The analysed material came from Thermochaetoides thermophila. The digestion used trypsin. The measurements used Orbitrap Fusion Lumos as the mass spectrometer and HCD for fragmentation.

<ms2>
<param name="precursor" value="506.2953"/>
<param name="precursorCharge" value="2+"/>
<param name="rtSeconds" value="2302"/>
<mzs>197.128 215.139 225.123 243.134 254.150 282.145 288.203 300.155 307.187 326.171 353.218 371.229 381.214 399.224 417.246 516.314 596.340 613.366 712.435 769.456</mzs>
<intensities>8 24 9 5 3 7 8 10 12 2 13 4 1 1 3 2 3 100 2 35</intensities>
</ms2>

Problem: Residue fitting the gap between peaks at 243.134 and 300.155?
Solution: The distance between the peaks is 57.021, which fits the residue mass of glycine (G), 57.021.

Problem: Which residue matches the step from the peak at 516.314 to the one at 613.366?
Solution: Measured gap 97.052 versus residue mass 97.053: a match to proline (P).

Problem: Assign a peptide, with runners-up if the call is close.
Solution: EIGVPVELR - almost certain

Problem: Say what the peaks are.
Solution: y5 (613.366), y7 (769.456), a2 (215.139), internal GVPV (353.218), y5++ (307.187), b3 (300.155), b2-H2O (225.123), y2 (288.203), internal VP (197.128), b3-H2O (282.145), b2 (243.134), a4 (371.229), internal GVP (254.150), y5-NH3 (596.340), y3 (417.246), y4 (516.314), internal PVE (326.171), y6 (712.435), b4-H2O (381.214), b4 (399.224)